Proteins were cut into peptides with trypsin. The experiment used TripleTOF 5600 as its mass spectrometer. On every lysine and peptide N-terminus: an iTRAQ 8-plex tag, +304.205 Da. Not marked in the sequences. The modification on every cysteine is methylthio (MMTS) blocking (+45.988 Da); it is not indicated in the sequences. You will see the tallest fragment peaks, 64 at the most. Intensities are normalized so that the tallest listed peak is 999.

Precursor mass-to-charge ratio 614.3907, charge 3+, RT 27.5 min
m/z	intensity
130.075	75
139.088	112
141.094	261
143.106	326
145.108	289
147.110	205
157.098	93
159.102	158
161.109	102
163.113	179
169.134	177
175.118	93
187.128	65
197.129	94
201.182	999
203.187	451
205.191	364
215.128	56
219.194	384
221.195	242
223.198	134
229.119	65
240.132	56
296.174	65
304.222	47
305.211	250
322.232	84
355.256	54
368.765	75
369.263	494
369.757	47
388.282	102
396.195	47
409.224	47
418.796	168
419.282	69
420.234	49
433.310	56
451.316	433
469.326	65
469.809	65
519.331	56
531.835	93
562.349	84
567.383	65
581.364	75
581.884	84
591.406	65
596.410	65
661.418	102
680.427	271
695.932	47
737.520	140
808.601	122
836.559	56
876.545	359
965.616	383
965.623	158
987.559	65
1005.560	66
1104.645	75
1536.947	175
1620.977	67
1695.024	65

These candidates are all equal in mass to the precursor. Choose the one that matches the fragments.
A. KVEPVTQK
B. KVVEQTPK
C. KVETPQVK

A, peptide KVEPVTQK.

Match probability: 98%
Marked peaks: 369.263 b1²⁺; 451.316 y1; 876.545 y5; 680.427 y3; 305.211 tag ion; 418.796 b2²⁺; 965.623 b3; 737.520 b1; 808.601 a2; 531.835 b4²⁺; 562.349 y2-NH3; 1104.645 y7; 987.559 y6-H2O; 433.310 y1-H2O; 695.932 b7²⁺